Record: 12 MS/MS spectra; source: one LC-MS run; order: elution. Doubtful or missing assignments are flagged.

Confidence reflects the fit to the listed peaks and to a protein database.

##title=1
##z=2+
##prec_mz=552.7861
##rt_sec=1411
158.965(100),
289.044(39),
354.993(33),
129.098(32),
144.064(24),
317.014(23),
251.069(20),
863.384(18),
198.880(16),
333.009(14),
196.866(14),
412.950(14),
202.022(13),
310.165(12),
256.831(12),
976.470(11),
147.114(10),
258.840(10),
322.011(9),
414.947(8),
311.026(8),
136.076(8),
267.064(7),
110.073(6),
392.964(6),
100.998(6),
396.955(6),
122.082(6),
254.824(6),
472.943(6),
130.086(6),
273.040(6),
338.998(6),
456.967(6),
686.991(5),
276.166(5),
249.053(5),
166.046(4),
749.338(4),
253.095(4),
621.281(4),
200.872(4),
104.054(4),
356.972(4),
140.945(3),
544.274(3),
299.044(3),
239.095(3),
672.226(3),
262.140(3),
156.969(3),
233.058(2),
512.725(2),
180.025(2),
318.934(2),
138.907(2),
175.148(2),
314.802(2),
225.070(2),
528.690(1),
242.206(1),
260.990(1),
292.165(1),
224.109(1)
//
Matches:
- KLNQSEETR - 90%
Share of listed intensity explained: 8%
From protein: Uncharacterized protein (GSPATT00014527001, A0D964)
Residues the ladder does not order: S5-E7, T8-R9
Assigned peaks:
y2: 276.17
y5: 621.28
y6: 749.34
y7: 863.38
y8: 976.47
precursor-NH3++: 544.27

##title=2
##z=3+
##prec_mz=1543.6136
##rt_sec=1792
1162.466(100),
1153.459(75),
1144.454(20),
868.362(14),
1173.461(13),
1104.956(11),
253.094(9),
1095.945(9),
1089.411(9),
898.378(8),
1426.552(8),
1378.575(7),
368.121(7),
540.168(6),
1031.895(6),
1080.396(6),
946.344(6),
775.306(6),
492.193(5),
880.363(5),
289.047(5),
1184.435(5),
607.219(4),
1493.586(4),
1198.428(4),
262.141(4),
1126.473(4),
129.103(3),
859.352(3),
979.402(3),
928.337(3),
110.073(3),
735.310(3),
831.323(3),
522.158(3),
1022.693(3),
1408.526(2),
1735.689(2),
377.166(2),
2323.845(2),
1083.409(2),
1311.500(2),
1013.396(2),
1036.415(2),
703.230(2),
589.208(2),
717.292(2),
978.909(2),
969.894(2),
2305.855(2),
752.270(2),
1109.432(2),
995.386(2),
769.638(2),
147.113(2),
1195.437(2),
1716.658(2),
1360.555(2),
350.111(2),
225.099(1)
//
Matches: unknown

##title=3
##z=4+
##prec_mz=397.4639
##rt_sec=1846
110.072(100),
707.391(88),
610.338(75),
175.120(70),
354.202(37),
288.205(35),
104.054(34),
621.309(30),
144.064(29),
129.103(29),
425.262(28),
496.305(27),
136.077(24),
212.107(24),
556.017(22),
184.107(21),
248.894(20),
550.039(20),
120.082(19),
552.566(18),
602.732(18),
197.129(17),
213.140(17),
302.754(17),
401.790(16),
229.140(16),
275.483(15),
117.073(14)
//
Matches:
- MKHNQQLPNAHLR - 98%
Share of listed intensity explained: 56%
Residues the ladder does not order: M1-L7
Assigned peaks:
y1: 175.12
y2: 288.21
y3: 425.26
y4: 496.31
y5: 610.34
y6: 707.39
y6++: 354.20
M immonium: 104.05
H immonium: 110.07

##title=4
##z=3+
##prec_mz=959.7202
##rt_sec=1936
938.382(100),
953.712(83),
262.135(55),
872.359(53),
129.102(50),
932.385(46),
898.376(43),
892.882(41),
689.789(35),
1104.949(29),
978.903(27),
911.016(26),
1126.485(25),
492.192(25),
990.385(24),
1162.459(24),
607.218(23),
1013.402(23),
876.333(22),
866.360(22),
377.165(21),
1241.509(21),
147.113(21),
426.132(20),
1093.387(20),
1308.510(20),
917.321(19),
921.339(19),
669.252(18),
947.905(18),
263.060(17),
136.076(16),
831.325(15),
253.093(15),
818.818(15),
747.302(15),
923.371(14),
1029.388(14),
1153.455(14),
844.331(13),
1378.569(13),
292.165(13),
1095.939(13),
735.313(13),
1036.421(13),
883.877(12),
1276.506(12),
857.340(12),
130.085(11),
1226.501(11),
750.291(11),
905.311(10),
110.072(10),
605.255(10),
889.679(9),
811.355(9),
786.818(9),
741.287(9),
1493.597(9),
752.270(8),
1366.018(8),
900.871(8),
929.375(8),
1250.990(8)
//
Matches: no reliable match

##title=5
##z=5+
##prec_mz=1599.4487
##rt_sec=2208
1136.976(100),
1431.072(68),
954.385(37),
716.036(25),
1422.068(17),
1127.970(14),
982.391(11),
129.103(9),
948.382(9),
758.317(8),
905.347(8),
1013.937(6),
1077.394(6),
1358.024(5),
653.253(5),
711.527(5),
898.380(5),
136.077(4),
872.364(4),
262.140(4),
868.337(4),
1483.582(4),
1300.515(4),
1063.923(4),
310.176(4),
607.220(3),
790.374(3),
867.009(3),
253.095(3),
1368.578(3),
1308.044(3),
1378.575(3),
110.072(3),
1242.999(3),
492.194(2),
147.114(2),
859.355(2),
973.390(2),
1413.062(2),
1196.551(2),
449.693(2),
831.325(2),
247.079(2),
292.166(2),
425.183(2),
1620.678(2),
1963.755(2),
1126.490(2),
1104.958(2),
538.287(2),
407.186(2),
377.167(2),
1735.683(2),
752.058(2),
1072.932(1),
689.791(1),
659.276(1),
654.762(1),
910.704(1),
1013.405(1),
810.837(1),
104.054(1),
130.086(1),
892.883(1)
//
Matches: no confident match

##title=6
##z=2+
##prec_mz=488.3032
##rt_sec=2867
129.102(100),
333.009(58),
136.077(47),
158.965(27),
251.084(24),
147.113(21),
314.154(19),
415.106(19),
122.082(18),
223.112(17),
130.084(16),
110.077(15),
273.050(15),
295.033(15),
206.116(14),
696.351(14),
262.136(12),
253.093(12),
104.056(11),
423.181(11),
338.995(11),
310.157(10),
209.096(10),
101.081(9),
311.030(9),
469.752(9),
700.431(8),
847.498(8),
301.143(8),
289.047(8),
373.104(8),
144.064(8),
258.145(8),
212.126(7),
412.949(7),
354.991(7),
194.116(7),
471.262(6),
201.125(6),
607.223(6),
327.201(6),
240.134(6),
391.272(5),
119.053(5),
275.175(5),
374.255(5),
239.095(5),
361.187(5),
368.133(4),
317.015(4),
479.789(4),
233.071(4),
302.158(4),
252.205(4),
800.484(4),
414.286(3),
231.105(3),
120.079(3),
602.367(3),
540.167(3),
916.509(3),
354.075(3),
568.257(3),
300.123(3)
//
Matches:
- KFNVLVQK - 80%
Assigned peaks:
y1: 147.11
y2: 275.18
y6: 700.43
y7: 847.50
b5: 602.37
y1-H2O: 129.10
y1-NH3: 130.08
y2-NH3: 258.15
precursor-NH3++: 479.79
F immonium: 120.08

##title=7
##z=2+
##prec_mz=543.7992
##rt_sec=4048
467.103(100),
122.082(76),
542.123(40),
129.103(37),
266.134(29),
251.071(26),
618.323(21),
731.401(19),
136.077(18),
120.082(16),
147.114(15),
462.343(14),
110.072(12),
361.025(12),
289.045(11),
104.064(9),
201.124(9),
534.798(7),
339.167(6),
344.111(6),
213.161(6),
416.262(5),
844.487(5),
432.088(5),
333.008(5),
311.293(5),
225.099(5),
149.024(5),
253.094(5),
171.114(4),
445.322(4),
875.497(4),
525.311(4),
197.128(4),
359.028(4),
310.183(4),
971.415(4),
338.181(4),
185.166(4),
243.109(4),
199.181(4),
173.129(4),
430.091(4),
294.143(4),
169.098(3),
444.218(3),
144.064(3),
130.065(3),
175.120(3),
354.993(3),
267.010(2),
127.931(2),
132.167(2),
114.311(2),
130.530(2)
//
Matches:
- QNIISDLQR - 85%
Share of listed intensity explained: 13%
From protein: Uncharacterized protein (GSPATT00033026001, A0BXA6)
Residues the ladder does not order: Q1-N2, S5-D6, L7-Q8
Assigned peaks:
y1: 175.12
y3: 416.26
y5: 618.32
y6: 731.40
y7: 844.49
b2: 243.11
b2-H2O: 225.10
b3-H2O: 338.18
b3-NH3: 339.17
precursor-H2O++: 534.80

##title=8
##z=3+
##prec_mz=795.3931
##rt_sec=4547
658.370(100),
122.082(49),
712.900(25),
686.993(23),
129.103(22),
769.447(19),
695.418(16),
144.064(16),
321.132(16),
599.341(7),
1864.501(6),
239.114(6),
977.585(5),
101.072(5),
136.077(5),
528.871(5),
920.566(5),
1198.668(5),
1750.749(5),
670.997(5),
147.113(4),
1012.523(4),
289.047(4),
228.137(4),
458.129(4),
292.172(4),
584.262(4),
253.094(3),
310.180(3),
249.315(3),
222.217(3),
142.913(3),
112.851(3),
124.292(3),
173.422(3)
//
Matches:
- ECQDEQNINLGYGPKPVNLPR - 90%
Share of listed intensity explained: 24%
Residues the ladder does not order: E1-Q3, D4-N7, N9-L10, G11-Y12, P14-K15, P16-R21
Assigned peaks:
y6: 695.42
y8: 920.57
y9: 977.59
y11++: 599.34
y13++: 712.90
y14++: 769.45
y18++: 1012.52
b4-H2O: 458.13
Q immonium: 101.07
Y immonium: 136.08

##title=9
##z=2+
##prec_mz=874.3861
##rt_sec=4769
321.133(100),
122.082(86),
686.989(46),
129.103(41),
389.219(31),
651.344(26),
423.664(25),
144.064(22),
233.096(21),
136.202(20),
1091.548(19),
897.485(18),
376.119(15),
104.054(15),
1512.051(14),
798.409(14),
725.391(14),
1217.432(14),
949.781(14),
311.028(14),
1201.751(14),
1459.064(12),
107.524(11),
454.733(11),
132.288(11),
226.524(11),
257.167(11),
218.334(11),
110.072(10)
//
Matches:
- MEDENTMVFYVNQK - 90%
Share of listed intensity explained: 27%
Residues the ladder does not order: M1-D3, E4-M7, Y10-V11, N12-K14
Assigned peaks:
y3: 389.22
y5: 651.34
y6: 798.41
y7: 897.49
b3: 376.12
y1-H2O: 129.10
a2: 233.10
M immonium: 104.05

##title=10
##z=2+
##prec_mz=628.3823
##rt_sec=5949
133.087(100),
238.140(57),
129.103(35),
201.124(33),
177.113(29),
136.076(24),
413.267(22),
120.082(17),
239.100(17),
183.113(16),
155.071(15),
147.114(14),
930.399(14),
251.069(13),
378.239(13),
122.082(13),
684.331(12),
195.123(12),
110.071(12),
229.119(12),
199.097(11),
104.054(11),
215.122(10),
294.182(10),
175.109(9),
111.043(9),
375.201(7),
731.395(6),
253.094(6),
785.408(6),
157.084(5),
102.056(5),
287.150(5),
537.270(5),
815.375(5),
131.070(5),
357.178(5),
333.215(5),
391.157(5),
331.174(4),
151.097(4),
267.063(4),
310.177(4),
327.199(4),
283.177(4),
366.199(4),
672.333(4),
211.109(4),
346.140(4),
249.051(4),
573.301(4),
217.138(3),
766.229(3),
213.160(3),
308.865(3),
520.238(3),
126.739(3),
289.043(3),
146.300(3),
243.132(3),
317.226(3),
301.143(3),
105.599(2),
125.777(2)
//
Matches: not identified

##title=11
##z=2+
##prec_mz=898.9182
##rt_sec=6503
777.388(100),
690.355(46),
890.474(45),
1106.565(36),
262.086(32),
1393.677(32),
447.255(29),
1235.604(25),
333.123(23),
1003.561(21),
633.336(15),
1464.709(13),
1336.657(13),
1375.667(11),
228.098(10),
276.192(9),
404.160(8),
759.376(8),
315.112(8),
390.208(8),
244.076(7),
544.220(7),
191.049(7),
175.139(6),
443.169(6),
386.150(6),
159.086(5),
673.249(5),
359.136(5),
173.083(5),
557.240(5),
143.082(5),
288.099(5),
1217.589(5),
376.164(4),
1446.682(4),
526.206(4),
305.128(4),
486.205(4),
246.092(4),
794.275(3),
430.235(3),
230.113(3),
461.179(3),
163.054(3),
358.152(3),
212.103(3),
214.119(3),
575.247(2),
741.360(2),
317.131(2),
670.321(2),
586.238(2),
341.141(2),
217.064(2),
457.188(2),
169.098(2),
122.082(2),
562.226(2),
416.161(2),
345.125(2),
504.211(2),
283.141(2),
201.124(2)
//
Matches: unknown

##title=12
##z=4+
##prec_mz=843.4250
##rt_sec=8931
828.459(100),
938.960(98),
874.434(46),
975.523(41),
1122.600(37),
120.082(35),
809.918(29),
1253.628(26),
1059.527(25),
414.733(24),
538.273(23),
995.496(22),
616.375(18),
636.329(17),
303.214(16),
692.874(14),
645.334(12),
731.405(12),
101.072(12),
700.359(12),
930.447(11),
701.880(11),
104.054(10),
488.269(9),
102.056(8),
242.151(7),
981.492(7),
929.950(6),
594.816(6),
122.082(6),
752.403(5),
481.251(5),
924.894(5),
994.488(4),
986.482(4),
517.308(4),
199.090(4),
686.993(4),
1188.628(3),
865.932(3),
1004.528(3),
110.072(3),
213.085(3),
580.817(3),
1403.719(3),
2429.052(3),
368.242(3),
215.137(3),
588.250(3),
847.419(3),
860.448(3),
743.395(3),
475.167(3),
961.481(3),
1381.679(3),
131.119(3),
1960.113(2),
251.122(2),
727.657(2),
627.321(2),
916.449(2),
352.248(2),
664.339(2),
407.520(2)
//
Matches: no peptide assigned

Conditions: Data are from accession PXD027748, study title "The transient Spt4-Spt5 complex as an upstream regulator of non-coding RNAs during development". Sample organism: Paramecium tetraurelia. Experimental condition: material: whole-cell extract; time: beginning of sexual cycle (meiosis); medium: WGP medium, then starved; extract: anti-FLAG immunoprecipitate. enzyme=trypsin. Analysis was carried out on Q Exactive.